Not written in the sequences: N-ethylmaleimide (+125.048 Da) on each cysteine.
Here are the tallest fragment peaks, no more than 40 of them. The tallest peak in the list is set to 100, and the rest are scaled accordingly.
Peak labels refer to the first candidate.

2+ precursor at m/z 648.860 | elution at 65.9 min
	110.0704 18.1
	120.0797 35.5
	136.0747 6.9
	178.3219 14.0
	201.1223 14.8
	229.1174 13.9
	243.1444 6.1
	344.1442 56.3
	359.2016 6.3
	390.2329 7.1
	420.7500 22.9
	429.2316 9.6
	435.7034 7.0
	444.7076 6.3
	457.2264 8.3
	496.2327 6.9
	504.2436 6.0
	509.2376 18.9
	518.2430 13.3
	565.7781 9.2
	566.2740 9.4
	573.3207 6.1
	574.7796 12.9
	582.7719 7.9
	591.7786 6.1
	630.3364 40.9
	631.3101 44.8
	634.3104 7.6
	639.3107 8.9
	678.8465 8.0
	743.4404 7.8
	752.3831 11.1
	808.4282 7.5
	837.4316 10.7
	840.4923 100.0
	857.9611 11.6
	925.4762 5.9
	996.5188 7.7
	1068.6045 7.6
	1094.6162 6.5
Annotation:
* 840.4923 = y8
* 344.1442 = b3
* 420.7500 = y8^2
* 201.1223 = a2
* 229.1174 = b2
* 429.2316 = a4
* 457.2264 = b4
* 743.4404 = y7
* 1068.6045 = y10
* 1094.6162 = b10
* 359.2016 = y3
Proposed peptides:
1. LDDLPLGTIRPS (confidence 99%)
Calculated monoisotopic mass: 1295.7085 Da; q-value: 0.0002; Order not fixed by the main ion series: L1-D2, L6-I9, P11-S12

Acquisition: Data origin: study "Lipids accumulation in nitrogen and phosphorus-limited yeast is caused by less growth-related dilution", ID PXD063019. The study's record names Yarrowia lipolytica and Rhodotorula toruloides. Conditions of this sample: strain: IFO0880; material: cells; method: label-free data-dependent acquisition, Orbitrap Fusion Lumos. The sample was digested using trypsin. Fragmentation | HCD.